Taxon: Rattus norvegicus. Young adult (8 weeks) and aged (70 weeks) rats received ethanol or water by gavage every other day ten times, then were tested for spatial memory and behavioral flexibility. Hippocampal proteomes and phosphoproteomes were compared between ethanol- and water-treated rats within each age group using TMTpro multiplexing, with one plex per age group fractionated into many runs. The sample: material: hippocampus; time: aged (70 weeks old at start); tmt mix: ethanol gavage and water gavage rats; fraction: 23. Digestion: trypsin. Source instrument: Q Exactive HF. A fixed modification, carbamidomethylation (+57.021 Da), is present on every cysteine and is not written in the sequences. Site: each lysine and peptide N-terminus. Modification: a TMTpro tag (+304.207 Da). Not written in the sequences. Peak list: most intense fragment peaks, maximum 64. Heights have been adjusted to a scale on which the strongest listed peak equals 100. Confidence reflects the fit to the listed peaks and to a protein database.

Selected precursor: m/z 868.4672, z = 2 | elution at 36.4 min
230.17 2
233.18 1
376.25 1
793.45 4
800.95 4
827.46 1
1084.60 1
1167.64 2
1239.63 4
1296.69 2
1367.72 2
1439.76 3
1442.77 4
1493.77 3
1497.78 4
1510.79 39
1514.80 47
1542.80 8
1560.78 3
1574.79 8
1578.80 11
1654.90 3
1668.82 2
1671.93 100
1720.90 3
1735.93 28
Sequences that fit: no confident match
Precursor neutral mass: 1734.920 Da